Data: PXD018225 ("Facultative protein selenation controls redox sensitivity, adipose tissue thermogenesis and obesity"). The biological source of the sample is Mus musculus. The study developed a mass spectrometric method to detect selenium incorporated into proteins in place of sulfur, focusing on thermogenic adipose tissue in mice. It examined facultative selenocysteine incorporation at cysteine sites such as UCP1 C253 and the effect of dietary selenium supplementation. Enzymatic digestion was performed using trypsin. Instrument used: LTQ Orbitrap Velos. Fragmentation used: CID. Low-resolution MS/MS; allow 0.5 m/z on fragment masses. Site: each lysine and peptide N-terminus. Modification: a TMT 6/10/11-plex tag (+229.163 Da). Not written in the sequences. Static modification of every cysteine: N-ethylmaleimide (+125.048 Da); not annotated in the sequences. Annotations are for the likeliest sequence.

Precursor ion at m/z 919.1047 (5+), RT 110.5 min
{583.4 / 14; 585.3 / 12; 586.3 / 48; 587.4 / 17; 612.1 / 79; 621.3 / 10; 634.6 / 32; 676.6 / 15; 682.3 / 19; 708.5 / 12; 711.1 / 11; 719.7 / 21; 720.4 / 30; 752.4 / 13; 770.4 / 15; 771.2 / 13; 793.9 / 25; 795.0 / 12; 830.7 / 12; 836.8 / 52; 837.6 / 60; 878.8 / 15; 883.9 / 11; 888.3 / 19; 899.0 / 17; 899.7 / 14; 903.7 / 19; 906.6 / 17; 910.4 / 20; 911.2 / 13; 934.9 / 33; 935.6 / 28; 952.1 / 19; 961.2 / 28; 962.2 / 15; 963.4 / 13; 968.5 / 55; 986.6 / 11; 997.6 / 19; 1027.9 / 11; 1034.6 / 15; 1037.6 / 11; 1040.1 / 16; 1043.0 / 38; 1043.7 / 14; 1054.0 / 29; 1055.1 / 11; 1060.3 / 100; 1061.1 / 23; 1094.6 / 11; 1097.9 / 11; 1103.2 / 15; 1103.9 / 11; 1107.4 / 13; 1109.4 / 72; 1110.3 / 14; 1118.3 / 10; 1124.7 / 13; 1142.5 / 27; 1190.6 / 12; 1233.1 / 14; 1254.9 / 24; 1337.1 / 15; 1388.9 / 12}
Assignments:
- 997.6: y4
- 612.1: y6^2+
- 676.6: y7^2+
- 961.2: y12^2+
- 1060.3: y21^3+
- 1109.4: y22^3+
- 586.3: b3
- 770.4: b5
- 1037.6: b8
- 934.9: b13^2+
- 1254.9: b19^2+
- 752.4: b5-H2O
- 587.4: b3 iso1
Possible identities:
* DQIPSPGLMVFPKPQTALEYTFSM[+15.9949]SEPQTYKK - 98%
Molecular formula: C199[13C]16H336N42[15N]4O59S2; Mass error: +6.7 ppm; Bond coverage: 11 of 31; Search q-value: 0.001; From protein: Sodium/potassium-transporting ATPase subunit beta-3 (Atp1b3, P97370); Position in protein: 74-105; Order not shown by the fragments: D1-I3, P4-S5, P6-L8, M9-V10, P12-K13, P14-E19, T21-S25, P27-Q28, T29-K32